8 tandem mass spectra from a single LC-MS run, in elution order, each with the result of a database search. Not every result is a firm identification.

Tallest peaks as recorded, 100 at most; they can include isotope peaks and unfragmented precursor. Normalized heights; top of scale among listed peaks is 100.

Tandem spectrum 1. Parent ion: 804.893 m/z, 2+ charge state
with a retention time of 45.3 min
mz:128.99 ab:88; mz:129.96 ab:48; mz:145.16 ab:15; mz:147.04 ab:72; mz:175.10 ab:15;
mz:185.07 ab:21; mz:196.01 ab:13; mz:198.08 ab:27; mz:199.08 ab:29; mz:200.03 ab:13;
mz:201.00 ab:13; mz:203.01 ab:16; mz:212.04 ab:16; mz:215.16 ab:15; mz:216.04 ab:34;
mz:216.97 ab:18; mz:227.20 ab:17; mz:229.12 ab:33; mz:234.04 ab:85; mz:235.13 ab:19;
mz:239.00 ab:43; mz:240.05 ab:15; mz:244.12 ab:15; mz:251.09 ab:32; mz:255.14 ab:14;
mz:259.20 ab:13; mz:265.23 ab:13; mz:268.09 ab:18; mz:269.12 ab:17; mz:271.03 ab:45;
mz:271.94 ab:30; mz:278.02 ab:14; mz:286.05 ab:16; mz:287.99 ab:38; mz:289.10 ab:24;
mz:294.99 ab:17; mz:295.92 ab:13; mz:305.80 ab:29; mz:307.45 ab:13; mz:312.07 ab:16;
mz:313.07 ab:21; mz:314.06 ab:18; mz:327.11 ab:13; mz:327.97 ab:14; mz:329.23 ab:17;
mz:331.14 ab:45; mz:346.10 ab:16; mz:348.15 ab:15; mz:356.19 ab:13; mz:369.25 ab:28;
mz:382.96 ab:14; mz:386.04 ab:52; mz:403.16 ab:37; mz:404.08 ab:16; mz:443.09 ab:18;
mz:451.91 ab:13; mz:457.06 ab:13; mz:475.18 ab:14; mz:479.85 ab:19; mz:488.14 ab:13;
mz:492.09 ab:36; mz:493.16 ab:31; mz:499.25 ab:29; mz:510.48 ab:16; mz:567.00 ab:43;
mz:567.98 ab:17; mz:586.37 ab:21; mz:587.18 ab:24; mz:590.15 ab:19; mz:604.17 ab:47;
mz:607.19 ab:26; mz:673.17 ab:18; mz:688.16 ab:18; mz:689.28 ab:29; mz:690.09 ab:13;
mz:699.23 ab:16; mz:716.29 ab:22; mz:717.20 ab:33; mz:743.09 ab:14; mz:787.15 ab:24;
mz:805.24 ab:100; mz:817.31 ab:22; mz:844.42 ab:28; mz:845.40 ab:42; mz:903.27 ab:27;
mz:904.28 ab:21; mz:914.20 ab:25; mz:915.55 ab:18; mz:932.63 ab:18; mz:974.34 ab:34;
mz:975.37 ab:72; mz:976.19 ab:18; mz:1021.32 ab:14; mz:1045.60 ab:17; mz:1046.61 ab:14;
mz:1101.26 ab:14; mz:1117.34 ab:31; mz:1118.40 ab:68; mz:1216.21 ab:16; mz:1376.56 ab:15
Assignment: MRDLSLQSAN(+0.98)GSNSK - 70%
Marked peaks:
- y_1-H2O+, 128.99
- y_1+, 147.04
- y_2+, 234.04
- b_2-NH3+, 271.03
- b_2+, 287.99
- y_3+, 348.15
- b_3-NH3+, 386.04
- b_3+, 403.16
- a_4+, 488.14
- y_5+, 492.09
- y_6-NH3+, 590.15
- y_12++, 604.17
- y_6+, 607.19
- b_6-NH3+, 699.23
- b_6+, 716.29
- b_7+, 844.42
- b_10+, 1117.34

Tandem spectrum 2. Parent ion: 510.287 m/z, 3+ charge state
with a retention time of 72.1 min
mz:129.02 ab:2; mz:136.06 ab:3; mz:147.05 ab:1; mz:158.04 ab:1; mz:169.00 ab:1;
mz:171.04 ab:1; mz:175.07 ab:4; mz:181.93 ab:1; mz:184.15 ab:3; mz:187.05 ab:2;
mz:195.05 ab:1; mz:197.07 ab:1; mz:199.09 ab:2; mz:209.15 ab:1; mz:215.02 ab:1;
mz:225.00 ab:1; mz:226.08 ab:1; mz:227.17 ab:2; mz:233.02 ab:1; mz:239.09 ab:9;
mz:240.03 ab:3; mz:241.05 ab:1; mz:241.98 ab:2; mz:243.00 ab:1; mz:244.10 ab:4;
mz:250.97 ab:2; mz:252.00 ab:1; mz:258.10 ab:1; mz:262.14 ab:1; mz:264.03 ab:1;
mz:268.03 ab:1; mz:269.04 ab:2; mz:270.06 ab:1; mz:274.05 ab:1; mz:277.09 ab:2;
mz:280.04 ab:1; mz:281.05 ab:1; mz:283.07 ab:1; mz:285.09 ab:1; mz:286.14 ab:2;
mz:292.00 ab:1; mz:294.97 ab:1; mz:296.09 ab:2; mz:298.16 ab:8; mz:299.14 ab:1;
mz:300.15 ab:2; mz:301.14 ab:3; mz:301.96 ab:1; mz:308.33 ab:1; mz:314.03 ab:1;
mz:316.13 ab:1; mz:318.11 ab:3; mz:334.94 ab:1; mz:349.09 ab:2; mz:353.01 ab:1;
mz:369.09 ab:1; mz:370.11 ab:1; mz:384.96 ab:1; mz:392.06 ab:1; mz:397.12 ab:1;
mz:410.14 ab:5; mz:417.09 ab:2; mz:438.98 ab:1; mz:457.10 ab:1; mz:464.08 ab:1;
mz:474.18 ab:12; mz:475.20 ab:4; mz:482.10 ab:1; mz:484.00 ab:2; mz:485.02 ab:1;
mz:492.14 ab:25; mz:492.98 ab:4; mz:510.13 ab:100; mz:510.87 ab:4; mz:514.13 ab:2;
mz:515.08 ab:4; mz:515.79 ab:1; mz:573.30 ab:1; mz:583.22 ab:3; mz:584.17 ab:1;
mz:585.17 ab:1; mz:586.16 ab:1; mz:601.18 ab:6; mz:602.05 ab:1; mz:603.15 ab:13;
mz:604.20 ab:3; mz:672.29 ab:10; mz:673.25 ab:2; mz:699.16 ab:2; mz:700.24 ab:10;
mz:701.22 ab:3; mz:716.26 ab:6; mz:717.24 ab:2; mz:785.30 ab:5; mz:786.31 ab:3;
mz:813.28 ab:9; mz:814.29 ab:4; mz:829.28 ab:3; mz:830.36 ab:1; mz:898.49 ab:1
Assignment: ERVESVLIEGVE(+14.02)R - 90%
Share of listed intensity explained: 23%
Source protein: Conserved structural protein (ORF84, F1D1A6)
Marked peaks:
- y_1+, 175.07
- b_2-H2O+, 268.03
- b_2-NH3+, 269.04
- b_2+, 286.14
- y_2+, 318.11
- y_3+, 417.09
- y_4+, 474.18
- y_4+ isotope, 475.20
- b_4+, 514.13
- b_5-H2O+, 583.22
- b_5-H2O+ isotope, 584.17
- y_5-H2O+, 585.17
- b_5+, 601.18
- b_5+ isotope, 602.05
- y_5+, 603.15
- y_5+ isotope, 604.20
- y_6+, 716.26
- y_6+ isotope, 717.24
- b_7+, 813.28
- b_7+ isotope, 814.29
- y_7+, 829.28
- y_7+ isotope, 830.36

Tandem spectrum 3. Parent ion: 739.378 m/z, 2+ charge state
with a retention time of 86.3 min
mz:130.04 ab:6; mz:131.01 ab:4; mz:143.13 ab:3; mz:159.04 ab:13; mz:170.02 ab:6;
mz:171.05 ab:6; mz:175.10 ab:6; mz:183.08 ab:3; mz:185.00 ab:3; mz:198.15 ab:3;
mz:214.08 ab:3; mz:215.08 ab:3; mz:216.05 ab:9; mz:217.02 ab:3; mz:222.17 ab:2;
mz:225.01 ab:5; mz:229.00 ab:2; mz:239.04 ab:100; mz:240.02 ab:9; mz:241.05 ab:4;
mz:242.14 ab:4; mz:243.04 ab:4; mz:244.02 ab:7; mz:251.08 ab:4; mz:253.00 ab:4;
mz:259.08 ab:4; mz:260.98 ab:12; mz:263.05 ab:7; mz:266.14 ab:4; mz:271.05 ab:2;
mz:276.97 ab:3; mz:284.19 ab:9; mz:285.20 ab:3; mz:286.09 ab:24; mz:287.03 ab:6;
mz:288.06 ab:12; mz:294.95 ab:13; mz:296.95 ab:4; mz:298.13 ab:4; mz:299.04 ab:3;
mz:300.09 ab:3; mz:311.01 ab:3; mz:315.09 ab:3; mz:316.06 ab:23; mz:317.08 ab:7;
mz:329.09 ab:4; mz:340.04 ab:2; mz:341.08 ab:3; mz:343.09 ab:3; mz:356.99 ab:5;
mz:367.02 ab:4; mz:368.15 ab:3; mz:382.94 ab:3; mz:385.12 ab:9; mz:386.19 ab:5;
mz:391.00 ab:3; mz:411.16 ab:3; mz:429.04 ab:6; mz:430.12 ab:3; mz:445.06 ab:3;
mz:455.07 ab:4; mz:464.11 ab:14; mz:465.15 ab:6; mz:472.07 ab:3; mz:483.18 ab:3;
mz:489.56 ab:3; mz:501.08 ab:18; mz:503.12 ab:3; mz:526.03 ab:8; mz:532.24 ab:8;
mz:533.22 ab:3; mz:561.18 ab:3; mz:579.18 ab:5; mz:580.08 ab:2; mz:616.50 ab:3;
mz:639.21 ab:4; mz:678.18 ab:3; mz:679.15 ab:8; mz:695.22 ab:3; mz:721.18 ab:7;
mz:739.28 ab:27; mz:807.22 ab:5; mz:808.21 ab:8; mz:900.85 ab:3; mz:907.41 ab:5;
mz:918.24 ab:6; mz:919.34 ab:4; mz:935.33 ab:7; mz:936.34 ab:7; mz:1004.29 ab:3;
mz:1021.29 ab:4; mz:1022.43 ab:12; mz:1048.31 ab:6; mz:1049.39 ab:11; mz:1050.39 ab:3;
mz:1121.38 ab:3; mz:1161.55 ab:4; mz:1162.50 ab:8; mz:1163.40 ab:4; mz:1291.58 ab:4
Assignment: LGDAVDFQ(+0.98)VFTHK - 75%
Marked peaks:
- y_1-NH3+, 130.04
- a_2+, 143.13
- b_2+, 171.05
- y_2-H2O+, 266.14
- y_2+, 284.19
- b_3+, 286.09
- a_4+, 329.09
- y_3+, 385.12
- y_4+, 532.24
- y_4+ isotope, 533.22
- y_7+, 907.41
- y_8+, 1022.43

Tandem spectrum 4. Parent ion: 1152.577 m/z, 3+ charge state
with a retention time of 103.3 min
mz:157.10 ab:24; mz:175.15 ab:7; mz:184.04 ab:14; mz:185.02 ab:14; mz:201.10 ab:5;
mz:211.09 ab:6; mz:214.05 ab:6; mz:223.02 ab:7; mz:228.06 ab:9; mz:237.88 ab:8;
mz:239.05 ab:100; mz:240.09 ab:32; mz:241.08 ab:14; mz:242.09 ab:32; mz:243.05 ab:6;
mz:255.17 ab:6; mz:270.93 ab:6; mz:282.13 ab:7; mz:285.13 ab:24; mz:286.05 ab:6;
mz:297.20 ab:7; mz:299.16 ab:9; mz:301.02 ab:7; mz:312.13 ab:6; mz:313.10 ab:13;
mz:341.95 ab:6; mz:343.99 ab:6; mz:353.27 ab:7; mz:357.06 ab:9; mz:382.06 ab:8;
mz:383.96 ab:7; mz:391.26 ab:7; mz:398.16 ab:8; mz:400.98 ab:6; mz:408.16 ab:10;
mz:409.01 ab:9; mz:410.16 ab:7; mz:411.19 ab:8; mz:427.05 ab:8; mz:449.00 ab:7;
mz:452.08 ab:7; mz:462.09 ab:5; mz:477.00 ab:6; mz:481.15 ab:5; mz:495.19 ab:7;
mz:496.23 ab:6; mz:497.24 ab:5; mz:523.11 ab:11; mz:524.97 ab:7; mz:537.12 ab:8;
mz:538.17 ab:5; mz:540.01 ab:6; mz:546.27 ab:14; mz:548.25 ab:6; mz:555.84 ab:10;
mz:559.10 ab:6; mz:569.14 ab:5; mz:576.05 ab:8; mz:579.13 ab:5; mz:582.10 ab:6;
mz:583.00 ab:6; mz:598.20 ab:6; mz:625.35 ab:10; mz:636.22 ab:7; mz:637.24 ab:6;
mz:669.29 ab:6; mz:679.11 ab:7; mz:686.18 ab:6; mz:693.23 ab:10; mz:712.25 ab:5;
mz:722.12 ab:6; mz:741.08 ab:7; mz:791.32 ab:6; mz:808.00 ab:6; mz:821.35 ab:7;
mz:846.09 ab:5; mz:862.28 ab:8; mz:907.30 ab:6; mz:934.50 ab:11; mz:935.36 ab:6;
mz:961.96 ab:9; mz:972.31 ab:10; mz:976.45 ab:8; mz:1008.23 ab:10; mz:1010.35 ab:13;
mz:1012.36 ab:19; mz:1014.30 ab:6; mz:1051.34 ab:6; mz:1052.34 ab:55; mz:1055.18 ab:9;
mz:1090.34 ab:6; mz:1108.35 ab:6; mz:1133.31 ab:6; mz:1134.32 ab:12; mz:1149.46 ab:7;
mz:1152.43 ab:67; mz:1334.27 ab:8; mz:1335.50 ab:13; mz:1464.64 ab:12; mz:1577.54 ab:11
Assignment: AIGALNLNSSEQGTASYNSLEGQTNLQFHYVK selected as M+1 - 55%; or AIGALNLNSSEQGTASYNSLEGQ(+0.98)TNLQFHYVK - 30%
Source protein: Uncharacterized protein ORF127 (ORF127, F1D1F0)
Marked peaks for the first candidate:
- a_2+, 157.10
- a_3+, 214.05
- y_2-H2O+, 228.06
- b_3+, 242.09
- a_4+, 285.13
- b_4+, 313.10
- y_3-H2O+, 391.26
- b_5-H2O+, 408.16
- y_6++, 411.19
- y_4+, 546.27
- a_7+, 625.35
- y_5+, 693.23
- y_6+, 821.35
- y_7+, 934.50
- y_7+ isotope, 935.36
- y_16-H2O++, 961.96
- b_21-H2O++ or b_11-H2O+, 1052.34
- y_9+, 1149.46
- y_24-H2O++, 1335.50

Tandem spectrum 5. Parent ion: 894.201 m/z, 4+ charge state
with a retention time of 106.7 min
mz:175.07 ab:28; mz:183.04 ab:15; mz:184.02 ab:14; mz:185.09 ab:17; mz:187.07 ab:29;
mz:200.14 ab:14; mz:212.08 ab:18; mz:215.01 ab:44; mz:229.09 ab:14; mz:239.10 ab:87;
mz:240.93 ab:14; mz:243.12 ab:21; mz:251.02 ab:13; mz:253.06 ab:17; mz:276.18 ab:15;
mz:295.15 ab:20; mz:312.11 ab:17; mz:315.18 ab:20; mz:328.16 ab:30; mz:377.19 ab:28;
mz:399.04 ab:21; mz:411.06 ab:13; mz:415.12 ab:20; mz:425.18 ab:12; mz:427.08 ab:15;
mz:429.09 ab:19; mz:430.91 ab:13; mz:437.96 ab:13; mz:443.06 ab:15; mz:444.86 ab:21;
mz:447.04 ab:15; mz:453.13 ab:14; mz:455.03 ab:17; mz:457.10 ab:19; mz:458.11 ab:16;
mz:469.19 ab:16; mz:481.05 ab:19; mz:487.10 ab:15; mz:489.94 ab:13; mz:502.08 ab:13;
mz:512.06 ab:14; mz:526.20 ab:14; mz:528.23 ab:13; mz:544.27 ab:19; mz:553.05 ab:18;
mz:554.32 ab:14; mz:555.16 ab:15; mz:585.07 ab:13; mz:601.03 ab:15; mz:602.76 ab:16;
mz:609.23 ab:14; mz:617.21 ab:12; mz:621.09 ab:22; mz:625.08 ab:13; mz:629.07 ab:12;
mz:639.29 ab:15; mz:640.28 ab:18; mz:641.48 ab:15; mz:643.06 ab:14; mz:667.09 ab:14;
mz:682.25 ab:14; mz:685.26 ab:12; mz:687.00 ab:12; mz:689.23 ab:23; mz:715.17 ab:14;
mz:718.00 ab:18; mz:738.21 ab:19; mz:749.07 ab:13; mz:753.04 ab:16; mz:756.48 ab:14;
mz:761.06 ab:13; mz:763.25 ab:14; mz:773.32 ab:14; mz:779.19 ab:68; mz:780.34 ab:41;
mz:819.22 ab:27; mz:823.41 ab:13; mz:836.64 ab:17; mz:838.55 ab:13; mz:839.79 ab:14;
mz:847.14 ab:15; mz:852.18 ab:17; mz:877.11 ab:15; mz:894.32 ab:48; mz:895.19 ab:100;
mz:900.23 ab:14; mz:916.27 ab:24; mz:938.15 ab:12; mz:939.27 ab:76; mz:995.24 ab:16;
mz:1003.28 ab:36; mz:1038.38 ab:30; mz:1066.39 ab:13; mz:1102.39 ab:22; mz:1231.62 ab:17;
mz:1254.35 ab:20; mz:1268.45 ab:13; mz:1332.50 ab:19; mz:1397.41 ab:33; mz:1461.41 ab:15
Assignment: QTANIDLGANLPANGDLKDPALFDITDPETYNR selected as M+1 - 40%
Marked peaks:
- y_1+, 175.07
- b_2-H2O+, 212.08
- b_4+, 415.12
- b_5+, 528.23
- y_4+, 553.05
- b_6+, 643.06
- y_5+, 682.25
- b_7+, 756.48
- y_6+, 779.19
- y_6+ isotope, 780.34
- b_17++, 839.79
- y_8+, 995.24
- b_22++, 1102.39
- y_22++, 1231.62
- b_27++, 1397.41

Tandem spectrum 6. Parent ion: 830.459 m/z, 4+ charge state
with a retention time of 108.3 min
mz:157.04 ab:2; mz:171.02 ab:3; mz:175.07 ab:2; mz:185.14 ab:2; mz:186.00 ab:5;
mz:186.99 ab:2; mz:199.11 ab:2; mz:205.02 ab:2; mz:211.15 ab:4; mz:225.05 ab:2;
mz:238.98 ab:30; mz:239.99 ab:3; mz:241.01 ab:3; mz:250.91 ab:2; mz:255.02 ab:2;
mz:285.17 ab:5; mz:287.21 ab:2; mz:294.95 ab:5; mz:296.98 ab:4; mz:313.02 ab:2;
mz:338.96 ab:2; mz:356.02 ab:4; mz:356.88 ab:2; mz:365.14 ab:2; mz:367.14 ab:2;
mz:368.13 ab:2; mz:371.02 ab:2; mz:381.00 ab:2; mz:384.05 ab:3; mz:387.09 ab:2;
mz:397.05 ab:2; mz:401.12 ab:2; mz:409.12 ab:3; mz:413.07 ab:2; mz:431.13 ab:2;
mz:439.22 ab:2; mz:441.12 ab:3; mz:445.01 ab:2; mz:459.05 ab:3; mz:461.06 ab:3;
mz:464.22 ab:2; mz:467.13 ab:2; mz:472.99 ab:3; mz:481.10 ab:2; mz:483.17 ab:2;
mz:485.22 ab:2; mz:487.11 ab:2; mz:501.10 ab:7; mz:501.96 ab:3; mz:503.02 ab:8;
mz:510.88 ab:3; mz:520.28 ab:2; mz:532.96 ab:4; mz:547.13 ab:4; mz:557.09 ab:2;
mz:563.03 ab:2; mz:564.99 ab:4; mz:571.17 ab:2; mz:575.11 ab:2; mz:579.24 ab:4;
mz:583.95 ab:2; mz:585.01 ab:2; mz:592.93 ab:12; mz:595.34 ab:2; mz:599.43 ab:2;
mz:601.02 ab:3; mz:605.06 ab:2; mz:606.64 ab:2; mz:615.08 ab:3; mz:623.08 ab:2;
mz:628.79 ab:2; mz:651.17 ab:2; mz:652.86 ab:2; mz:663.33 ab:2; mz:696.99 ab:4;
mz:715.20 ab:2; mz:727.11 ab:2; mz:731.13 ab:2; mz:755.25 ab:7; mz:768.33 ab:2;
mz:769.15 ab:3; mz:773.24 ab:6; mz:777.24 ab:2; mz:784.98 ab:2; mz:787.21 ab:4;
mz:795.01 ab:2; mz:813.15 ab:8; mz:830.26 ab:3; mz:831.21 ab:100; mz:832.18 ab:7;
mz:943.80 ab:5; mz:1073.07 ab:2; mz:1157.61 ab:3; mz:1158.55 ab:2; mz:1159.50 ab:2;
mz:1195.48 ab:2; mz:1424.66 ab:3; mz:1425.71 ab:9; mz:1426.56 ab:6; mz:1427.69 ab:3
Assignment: VANVVGFIDDQQFGEFKPAVGTTALVNVVKR - 99%
Share of listed intensity explained: 6%
Source protein: Uncharacterized protein ORF123 (ORF123, F1D1E6)
Marked peaks:
- b_2+, 171.02
- y_1+, 175.07
- b_3+, 285.17
- b_4+, 384.05
- y_15++, 777.24
- y_18++, 943.80
- y_11+, 1157.61
- y_14+, 1424.66

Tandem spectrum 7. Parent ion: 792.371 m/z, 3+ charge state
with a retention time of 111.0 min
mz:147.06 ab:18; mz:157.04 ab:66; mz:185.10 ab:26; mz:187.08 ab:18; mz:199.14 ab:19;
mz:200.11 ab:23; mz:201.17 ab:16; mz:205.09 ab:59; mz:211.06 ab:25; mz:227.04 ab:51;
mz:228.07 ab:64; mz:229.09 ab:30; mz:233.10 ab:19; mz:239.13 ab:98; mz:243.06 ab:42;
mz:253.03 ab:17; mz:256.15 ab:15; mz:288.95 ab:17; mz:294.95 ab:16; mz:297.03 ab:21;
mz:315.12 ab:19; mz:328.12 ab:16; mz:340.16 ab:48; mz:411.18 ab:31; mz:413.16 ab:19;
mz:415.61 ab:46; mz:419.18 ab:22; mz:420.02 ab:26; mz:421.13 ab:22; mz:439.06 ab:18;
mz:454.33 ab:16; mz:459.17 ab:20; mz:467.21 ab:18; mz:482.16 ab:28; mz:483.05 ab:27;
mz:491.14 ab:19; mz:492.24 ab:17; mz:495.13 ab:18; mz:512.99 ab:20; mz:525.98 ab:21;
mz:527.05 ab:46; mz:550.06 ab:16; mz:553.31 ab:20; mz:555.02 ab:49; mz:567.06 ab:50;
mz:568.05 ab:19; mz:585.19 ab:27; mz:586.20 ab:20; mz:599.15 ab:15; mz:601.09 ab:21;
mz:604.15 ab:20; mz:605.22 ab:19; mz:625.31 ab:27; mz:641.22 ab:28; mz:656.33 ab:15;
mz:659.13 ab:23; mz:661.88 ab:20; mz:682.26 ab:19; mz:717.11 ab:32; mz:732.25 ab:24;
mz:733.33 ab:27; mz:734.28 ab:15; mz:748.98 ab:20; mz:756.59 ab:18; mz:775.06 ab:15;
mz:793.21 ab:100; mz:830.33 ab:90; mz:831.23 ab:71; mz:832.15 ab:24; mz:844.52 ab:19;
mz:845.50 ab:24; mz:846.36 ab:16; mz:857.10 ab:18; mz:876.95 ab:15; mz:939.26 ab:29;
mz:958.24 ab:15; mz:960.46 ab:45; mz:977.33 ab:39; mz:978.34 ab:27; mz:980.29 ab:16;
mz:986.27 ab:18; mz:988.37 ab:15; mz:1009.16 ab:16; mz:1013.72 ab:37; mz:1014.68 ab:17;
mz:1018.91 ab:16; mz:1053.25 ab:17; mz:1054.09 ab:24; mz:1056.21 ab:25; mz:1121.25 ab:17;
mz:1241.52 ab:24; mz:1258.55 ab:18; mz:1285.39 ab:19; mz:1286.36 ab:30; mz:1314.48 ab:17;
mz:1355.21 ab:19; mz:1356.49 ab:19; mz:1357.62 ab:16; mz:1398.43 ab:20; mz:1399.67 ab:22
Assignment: TMGEWHDQADNIFPELAACVK - 99%
Share of listed intensity explained: 17%
Source protein: Conserved structural protein (ORF84, F1D1A6)
Marked peaks:
- y_1+, 147.06
- a_2+, 205.09
- y_2-H2O+, 228.07
- b_2+, 233.10
- b_4+, 419.18
- y_5+, 491.14
- y_6+, 604.15
- y_7+, 733.33
- y_7+ isotope, 734.28
- y_8+, 830.33
- y_9+, 977.33
- b_18++, 1013.72
- b_11+, 1285.39
- b_12+, 1398.43

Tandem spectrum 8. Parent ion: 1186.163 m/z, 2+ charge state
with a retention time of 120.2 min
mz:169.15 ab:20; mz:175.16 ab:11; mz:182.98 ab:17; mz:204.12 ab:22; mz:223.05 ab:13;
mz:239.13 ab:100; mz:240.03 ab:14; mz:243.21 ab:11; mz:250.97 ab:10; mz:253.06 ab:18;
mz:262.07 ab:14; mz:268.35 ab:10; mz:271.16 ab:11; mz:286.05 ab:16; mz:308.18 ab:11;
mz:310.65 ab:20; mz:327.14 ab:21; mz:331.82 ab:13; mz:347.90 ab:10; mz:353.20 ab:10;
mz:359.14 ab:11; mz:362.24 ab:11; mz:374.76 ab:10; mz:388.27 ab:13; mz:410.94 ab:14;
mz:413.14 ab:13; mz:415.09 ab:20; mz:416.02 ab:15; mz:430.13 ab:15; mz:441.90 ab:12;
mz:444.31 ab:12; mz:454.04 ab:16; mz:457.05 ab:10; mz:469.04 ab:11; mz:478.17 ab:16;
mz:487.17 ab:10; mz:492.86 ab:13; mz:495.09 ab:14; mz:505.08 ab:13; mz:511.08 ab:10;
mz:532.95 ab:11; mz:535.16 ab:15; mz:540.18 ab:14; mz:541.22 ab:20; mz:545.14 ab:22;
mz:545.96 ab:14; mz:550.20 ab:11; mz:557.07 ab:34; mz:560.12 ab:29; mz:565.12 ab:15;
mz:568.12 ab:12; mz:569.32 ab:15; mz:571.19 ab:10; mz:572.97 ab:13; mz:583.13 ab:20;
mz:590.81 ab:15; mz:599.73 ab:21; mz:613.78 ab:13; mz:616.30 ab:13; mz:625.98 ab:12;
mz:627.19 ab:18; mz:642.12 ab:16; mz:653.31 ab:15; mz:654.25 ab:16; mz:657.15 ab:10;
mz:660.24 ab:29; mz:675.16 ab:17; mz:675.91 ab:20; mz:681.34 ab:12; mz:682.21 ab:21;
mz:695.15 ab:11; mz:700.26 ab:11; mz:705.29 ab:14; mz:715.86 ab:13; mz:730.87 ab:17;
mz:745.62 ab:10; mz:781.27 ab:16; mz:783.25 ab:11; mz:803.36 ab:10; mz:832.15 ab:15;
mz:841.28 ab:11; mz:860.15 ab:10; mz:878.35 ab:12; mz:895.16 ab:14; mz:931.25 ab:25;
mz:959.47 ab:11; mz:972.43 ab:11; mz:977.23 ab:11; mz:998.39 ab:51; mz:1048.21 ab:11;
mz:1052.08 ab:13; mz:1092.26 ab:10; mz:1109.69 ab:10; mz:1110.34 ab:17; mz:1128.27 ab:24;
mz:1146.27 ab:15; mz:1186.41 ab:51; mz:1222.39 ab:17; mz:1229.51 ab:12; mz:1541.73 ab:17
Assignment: unidentified

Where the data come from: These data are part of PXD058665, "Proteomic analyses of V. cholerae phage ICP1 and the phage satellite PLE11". The study's record names Vibrio cholerae O1 biovar El Tor str. N16961 and Vibrio phage ICP1_2006_E. Experimental condition: strain: ICP1_2006_Dha_E deltaCRISPR deltacas2-3; material: purified ICP1 virions; genotype: PLE-negative host; treatment: infection with ICP1_2006_Dha_E deltaCRISPR deltacas2-3 at MOI 2.5. Enzymatic digestion was performed using trypsin. Instrument: Orbitrap Fusion Lumos (fragmentation by HCD). MS2 resolution: low (0.5 m/z tolerance).